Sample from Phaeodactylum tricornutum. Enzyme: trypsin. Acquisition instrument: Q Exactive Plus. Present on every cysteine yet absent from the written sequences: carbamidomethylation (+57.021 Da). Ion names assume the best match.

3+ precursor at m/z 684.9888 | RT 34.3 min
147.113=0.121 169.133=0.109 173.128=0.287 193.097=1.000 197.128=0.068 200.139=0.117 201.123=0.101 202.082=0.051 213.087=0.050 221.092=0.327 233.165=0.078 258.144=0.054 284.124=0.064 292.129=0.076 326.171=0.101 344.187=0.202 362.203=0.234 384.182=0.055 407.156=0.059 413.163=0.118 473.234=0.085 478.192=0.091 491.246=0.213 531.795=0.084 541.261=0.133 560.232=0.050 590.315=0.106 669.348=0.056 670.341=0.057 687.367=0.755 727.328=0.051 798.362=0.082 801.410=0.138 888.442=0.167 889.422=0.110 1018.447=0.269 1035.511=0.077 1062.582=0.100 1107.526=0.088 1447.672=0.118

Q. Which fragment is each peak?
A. y1 = 147.113 | internal PV-CO = 169.133 | a2 = 193.097 | internal PV = 197.128 | internal AK = 200.139 | internal SN = 202.082 | internal PD = 213.087 | b2 = 221.092 | y2-NH3 = 258.144 | internal PDA = 284.124 | b3 = 292.129 | internal PVE = 326.171 | y6++ = 344.187 | y3 = 362.203 | b4 = 407.156 | y4-H2O = 473.234 | b5 = 478.192 | y4 = 491.246 | internal PVESQ = 541.261 | internal PDAEF = 560.232 | y5 = 590.315 | y6-NH3 = 670.341 | y6 = 687.367 | y7 = 801.410 | y8 = 888.442 | b10 = 1018.447 | y9 = 1035.511 | y13 = 1447.672

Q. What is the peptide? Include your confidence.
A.
1. GYADAKPDAEFSNPVESQK [0.99]

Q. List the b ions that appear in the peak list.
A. b2, b3, b4, b5 and b10.

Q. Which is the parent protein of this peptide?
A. Geranylgeranyl diphosphate reductase, chloroplastic (PTTT1_LOCUS1495, A0A8J9T4A5), residues 342 to 360.